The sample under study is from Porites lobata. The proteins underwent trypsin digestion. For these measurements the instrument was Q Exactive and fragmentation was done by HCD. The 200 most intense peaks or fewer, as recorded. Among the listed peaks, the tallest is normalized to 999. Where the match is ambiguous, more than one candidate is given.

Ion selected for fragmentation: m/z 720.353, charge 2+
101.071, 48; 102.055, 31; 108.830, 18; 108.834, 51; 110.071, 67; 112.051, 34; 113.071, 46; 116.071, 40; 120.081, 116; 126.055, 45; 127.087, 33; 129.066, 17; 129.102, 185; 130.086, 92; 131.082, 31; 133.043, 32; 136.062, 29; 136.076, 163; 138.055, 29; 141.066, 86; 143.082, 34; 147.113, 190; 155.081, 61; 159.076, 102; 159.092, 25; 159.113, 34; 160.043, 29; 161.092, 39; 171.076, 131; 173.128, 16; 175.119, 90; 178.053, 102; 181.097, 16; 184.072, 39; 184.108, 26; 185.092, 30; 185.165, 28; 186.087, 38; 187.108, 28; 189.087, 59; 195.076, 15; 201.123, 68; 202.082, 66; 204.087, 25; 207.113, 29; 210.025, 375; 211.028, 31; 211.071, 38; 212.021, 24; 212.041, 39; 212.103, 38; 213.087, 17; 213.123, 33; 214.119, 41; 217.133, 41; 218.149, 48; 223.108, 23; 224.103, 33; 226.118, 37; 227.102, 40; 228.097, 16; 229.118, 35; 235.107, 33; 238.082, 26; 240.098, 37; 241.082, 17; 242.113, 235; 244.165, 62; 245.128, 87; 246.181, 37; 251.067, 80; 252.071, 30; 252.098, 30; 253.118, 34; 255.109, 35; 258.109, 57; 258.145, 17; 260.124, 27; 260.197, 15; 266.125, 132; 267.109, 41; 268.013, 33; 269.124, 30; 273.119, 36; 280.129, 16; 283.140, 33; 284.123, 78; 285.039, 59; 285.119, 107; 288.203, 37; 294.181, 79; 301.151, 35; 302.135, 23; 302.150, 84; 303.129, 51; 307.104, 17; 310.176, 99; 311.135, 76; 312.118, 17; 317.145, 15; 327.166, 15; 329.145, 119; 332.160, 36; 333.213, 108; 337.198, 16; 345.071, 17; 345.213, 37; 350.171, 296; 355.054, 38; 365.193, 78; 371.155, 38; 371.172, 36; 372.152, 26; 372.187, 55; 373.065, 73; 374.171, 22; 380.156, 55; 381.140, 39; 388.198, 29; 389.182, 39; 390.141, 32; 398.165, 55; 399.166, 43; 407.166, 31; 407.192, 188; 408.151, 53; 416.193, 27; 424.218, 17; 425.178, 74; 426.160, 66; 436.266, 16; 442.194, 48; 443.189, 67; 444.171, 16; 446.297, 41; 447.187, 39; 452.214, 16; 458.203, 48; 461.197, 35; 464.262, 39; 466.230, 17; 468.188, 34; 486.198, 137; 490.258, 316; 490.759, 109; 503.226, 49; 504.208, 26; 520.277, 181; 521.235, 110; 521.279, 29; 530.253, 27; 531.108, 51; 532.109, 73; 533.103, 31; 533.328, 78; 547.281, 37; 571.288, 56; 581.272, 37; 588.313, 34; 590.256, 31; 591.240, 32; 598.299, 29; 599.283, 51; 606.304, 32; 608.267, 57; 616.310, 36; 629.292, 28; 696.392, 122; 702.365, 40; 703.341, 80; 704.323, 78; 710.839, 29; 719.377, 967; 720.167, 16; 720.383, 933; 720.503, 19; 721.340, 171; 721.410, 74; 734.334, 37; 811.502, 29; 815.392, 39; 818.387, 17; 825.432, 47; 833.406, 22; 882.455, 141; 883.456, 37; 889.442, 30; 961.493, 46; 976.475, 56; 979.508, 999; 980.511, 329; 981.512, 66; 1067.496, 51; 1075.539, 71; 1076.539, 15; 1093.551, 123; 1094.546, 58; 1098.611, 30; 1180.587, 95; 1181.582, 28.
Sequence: ASTSNPGEYSLSVK [99%]
Modified residues: none | Calculated mass: 1438.6940 Da | Backbone bonds with an ion: 12 of 13 | Protein match: Dual adapter for phosphotyrosine and 3-phosphotyrosine and 3-phosphoinositide (PLOB_00043640, A0ABN8PL12) | Protein positions: 42-55 | Precursor neutral mass: 1438.691 Da
What each peak is: 147.113 [y1], 246.181 [y2], 333.213 [y3], 446.297 [y4], 533.328 [y5], 696.392 [y6], 825.432 [y7], 882.455 [y8], 979.508 [y9], 490.258 [y9^2], 1093.551 [y10], 547.281 [y10^2], 1180.587 [y11], 159.076 [b2], 260.124 [b3], 461.197 [b5], 129.102 [y1-H2O], 130.086 [y1-NH3], 961.493 [y9-H2O], 1075.539 [y10-H2O], 141.066 [b2-H2O], 242.113 [b3-H2O], 329.145 [b4-H2O], 443.189 [b5-H2O], 444.171 [b5-NH3], 131.082 [a2], 269.124 [NPG internal], 284.123 [PGE internal], 285.119 [TSN-H2O internal], 303.129 [TSN internal], 398.165 [NPGE internal], 447.187 [PGEY internal], 102.055 [imm. E], 136.076 [imm. Y], 490.759 [y9^2 isotope], 883.456 [y8 isotope], 980.511 [y9 isotope], 981.512 [y9 2nd isotope], 1076.539 [y10-H2O isotope], 1094.546 [y10 isotope], 1181.582 [y11 isotope]